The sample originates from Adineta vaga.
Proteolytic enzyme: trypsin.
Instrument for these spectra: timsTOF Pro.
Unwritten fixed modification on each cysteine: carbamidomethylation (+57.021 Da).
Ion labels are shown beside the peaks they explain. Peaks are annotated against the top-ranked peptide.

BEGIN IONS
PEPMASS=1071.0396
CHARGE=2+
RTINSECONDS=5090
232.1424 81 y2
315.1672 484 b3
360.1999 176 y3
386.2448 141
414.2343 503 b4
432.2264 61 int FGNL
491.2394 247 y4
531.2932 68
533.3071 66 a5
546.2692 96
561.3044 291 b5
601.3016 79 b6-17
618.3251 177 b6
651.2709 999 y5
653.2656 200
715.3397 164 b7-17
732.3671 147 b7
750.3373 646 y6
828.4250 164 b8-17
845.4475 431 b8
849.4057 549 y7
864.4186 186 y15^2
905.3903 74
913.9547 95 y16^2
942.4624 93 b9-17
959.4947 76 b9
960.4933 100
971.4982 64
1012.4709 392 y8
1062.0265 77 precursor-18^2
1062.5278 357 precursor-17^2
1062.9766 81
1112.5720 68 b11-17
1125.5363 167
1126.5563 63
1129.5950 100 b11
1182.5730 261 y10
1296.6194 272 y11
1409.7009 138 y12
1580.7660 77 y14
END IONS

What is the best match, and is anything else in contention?
SNLVFGNLNGLYVVCMQGR
Confidence in the match: 0.99